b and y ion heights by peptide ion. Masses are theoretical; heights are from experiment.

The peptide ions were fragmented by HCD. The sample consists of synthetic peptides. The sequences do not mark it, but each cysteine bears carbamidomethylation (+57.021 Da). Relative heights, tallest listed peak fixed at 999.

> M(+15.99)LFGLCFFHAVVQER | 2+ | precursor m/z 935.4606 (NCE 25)
175.119 132 y1
261.127 121 b2
408.195 121 b3
432.220 198 y3
531.289 384 y4
578.301 220 b5
701.394 373 y6
731.867 549 y12 2+
738.331 132 b6
805.401 999 y13 2+
838.453 384 y7
985.521 329 y8
1132.590 198 y9
1169.527 187 b9
1292.620 472 y10
1339.633 165 b11

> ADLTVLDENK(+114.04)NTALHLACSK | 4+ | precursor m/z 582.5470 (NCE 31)
147.113 280 y1
187.071 879 b2
234.145 240 y2
300.155 340 b3
358.181 340 y6 2+
394.175 390 y3
401.203 210 b4
414.723 90 y7 2+
450.242 90 y8 2+
465.213 679 y4
490.921 90 y12 3+
500.766 100 y9 2+
533.935 80 y13 3+
557.787 270 y10 2+
572.277 330 y14 3+
578.297 559 y5
609.972 260 y15 3+
642.995 100 y16 3+
676.677 90 y17 3+
678.856 220 y11 2+
715.356 759 y6
735.878 350 y12 2+
800.399 460 y13 2+
828.440 340 y7
857.425 130 b8
857.912 999 y14 2+
899.477 330 y8
914.455 679 y15 2+
963.989 80 y16 2+
1000.524 210 y9
1114.567 260 y10

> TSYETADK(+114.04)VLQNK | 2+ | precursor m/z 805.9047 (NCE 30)
147.113 150 y1
189.087 260 b2
261.156 500 y2
352.150 230 b3
389.214 310 y3
481.193 240 b4
502.298 589 y4
601.367 190 y5
711.865 140 y11 2+
843.505 340 y6
958.532 549 y7
1029.569 400 y8
1130.616 999 y9
1259.659 270 y10

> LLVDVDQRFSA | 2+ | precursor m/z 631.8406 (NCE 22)
177.087 134 y2
227.175 914 b2
324.155 61 y3
326.244 244 b3
441.271 207 b4
470.267 73 b8 2+
480.257 97 y4
518.757 463 y9 2+
540.339 158 b5
543.801 195 b9 2+
575.299 97 y10 2+
587.317 451 b10 2+
608.315 158 y5
655.366 73 b6
723.342 475 y6
783.425 37 b7
822.410 231 y7
937.437 840 y8
939.526 110 b8
1036.506 999 y9
1086.594 110 b9
1149.590 49 y10